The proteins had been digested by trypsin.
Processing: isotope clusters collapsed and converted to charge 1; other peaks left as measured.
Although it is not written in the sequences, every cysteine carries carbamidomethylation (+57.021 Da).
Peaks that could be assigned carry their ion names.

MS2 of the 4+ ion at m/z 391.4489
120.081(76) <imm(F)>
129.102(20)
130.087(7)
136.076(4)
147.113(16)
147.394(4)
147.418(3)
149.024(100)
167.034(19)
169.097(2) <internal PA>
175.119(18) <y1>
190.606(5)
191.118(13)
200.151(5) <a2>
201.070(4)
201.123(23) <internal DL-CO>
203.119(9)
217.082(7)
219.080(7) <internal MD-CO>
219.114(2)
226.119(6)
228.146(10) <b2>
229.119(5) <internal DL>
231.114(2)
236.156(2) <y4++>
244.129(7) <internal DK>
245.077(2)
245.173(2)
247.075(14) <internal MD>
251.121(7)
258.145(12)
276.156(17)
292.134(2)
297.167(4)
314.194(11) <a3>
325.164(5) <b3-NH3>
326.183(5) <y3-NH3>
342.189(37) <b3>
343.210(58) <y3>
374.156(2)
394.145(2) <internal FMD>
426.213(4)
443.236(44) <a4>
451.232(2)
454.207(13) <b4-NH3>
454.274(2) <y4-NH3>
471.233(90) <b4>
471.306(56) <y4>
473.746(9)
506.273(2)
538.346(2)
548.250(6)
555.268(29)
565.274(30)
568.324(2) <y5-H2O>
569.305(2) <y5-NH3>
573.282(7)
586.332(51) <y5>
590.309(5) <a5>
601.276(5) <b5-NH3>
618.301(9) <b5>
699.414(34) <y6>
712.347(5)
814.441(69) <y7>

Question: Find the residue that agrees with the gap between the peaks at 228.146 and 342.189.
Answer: A residue mass of 114.043, that of asparagine (N), matches the observed gap of 114.043.

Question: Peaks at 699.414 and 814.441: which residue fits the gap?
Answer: The separation is 115.027, consistent with aspartate (D) at residue mass 115.027.

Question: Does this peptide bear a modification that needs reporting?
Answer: No reportable modification.

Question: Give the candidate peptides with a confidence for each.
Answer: RANEFMDLDKPAR
Estimated probability: 99%
Alternative assignments: none close

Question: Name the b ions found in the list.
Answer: b2, b3, b4 and b5.

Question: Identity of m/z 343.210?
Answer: m/z 343.210 is identified as y3, representing the last 3 residues (PAR), charge 1+.